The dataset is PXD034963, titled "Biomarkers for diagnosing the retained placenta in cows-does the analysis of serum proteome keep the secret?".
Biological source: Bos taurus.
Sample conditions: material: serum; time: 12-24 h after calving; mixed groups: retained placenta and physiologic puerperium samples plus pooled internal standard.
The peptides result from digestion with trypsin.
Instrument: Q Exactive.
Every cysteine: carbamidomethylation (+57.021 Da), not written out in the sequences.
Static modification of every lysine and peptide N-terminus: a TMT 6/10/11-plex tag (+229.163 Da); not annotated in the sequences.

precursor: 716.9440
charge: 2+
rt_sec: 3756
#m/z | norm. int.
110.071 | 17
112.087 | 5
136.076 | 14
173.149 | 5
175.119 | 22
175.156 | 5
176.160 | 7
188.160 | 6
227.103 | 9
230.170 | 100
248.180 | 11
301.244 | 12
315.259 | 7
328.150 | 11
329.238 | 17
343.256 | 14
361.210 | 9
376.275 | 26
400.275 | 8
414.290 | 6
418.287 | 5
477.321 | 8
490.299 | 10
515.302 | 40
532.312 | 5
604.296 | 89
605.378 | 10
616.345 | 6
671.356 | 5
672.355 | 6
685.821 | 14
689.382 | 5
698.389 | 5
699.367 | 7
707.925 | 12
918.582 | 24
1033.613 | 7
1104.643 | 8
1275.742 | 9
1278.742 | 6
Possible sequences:
1. VAN[Deamidated]TVIQTK [0.99]
Mods: deamidation on N3; Monoisotopic mass: 1431.8703 Da; Matched intensity: 46%; Cleavages seen: 7 of 8; Protein match: Inter-alpha-trypsin inhibitor heavy chain 2 (ITIH2, A0AAA9RW75); Protein's organism: Bos taurus
Interpreted peaks:
376.275: y1
477.321: y2
605.378: y3
918.582: y6
1033.613: y7
1104.643: y8
329.238: b1
400.275: b2
515.302: b3
616.345: b4
698.389: b5-NH3
301.244: a1
230.170: whole tag